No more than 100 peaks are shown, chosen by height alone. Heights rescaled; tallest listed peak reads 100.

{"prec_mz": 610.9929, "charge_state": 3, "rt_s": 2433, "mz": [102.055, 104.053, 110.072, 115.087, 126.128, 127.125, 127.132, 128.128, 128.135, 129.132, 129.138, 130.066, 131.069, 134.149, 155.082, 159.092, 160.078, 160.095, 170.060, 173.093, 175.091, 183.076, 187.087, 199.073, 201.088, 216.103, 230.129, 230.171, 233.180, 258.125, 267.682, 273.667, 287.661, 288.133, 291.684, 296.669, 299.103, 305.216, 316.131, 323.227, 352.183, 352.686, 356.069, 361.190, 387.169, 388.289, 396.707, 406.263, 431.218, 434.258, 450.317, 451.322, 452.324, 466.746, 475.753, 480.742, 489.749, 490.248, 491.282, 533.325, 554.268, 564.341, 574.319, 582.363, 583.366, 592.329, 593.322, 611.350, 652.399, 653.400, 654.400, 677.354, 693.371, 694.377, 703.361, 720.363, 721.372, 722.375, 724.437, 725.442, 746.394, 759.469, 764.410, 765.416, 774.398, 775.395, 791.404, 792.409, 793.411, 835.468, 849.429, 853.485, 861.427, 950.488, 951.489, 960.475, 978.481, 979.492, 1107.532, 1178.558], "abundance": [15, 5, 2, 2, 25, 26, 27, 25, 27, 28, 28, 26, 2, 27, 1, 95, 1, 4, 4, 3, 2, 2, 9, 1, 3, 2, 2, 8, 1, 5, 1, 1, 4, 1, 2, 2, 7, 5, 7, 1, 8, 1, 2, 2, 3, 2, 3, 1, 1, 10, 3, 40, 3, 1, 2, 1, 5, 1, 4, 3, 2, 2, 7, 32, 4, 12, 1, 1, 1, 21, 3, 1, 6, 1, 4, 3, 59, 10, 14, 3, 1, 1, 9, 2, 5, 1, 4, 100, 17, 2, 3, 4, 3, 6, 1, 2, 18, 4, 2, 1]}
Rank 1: (+304.21)-EGTEAWEAAMK(+304.21) (confidence 99%)
Elemental formula: C68[13C]14H129N15[15N]4O25S; Precursor mass error: +4.9 ppm; Bonds covered: 10 of 10; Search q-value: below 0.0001
Peak annotations:
  102.055 E immonium
  104.053 M immonium
  126.128 reporter
  127.125 reporter
  127.132 reporter
  128.128 reporter
  128.135 reporter
  129.132 reporter
  129.138 reporter
  134.149 reporter
  159.092 W immonium
  160.095 W immonium M+1
  173.093 EA-CO internal
  183.076 EA-H2O internal
  201.088 EA internal
  230.129 AW-CO internal
  258.125 AW internal
  288.133 WE-CO internal
  291.684 y2^2+
  305.216 intact tag
  316.131 WE internal
  387.169 EAW internal
  406.263 a1
  434.258 b1
  451.322 y1
  452.324 y1 M+1
  491.282 b2
  574.319 b3-H2O
  582.363 y2
  583.366 y2 M+1
  592.329 b3
  653.400 y3
  654.400 y3 M+1
  703.361 b4-H2O
  721.372 b4
  722.375 b4 M+1
  724.437 y4
  725.442 y4 M+1
  764.410 a5
  765.416 a5 M+1
  774.398 b5-H2O
  775.395 b5-H2O M+1
  792.409 b5
  793.411 b5 M+1
  835.468 y5-H2O
  853.485 y5
  950.488 a6
  951.489 a6 M+1
  960.475 b6-H2O
  978.481 b6
  979.492 b6 M+1
  1107.532 b7
  1178.558 b8

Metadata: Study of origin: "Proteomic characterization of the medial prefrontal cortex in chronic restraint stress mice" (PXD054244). Organism of origin: Mus musculus. Sample conditions: material: medial prefrontal cortex. Digestion of the proteins employed trypsin. Spectra from Orbitrap Fusion Lumos.